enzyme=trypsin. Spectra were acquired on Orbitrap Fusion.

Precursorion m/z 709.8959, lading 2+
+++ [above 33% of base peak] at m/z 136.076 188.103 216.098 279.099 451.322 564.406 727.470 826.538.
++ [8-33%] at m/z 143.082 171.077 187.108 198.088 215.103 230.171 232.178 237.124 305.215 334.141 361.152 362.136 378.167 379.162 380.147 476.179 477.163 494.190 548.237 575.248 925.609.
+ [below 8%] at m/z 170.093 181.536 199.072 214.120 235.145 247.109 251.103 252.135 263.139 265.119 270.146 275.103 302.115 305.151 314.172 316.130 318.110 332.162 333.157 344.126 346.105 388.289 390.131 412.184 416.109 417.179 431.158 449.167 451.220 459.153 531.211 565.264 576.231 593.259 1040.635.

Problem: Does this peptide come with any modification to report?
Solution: Yes. The peptide carries the following: a TMTpro tag on K9.

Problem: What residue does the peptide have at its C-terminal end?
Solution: Lysine, symbol K.

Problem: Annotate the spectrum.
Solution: [(451.322, "y1"), (564.406, "y2"), (727.470, "y3"), (216.098, "b2"), (136.076, "immonium Y"), (188.103, "a2"), (279.099, "int. YD"), (826.538, "y4"), (494.190, "b4"), (477.163, "b4-NH3"), (476.179, "b4-H2O"), (380.147, "int. TYD"), (198.088, "b2-H2O"), (362.136, "b3-NH3"), (237.124, "int. TY-CO"), (378.167, "int. YDV"), (361.152, "b3-H2O"), (187.108, "int. DV-CO"), (379.162, "b3"), (575.248, "b5-H2O"), (925.609, "y5"), (305.215, "cleaved tag"), (215.103, "int. DV"), (235.145, "int. VY-CO"), (247.109, "int. TY-H2O"), (565.264, "a5"), (265.119, "int. TY"), (1040.635, "y6"), (263.139, "int. VY"), (576.231, "b5-NH3"), (593.259, "b5"), (251.103, "int. YD-CO"), (314.172, "int. DVV"), (199.072, "b2-NH3")]

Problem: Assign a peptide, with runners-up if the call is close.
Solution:
1) NTYDVVYLK(+304.21) (near certain)